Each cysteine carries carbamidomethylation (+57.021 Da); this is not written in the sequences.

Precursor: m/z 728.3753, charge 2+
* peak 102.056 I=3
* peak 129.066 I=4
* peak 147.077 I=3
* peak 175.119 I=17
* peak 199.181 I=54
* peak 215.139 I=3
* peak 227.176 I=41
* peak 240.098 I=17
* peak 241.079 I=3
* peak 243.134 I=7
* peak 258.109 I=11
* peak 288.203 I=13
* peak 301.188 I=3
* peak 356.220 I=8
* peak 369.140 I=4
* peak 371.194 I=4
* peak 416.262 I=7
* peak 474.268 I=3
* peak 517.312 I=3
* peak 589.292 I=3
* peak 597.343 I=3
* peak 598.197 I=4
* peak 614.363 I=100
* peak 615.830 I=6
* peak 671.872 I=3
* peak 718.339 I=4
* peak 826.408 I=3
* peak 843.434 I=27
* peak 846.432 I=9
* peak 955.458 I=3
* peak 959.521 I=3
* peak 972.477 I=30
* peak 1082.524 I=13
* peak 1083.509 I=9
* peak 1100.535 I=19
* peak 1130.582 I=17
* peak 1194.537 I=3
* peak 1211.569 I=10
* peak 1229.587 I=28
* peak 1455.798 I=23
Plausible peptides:
- LLEQENDPTQLR (0.99)
Explained intensity: 82%
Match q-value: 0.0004
Source protein: Biotin carboxylase (SMACR_09567, A0A8S8ZG96)
Position in protein: 685-696
Cleavage: one end was not made by the enzyme
Labelled peaks: 175.12 (y1) | 288.20 (y2) | 416.26 (y3) | 517.31 (y4) | 614.36 (y5) | 843.43 (y7) | 972.48 (y8) | 1100.54 (y9) | 1229.59 (y10) | 227.18 (b2) | 356.22 (b3) | 826.41 (y7-NH3) | 955.46 (y8-NH3) | 1082.52 (y9-H2O) | 1083.51 (y9-NH3) | 1211.57 (y10-H2O) | 199.18 (a2) | 215.14 (internal-LE-CO) | 240.10 (internal-EQ-H2O) | 243.13 (internal-LE) | 258.11 (internal-EQ) | 371.19 (internal-LEQ) | 102.06 (immonium E)

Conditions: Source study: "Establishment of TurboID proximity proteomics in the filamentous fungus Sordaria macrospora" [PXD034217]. The sample was obtained from Sordaria macrospora. Sample details: material: mycelium; medium: Sordaria Westergaard's medium with 50 nM biotin and 40 mg/L arginine; time: 4 days growth; treatment: biotin boost 10 µM, 30 min; extract: biotin affinity purification (Strep-Tactin). Enzyme used for proteolysis: trypsin. Instrument for these spectra: Q Exactive HF. Where isotope peaks gave a fragment's charge, it was converted to its singly charged m/z.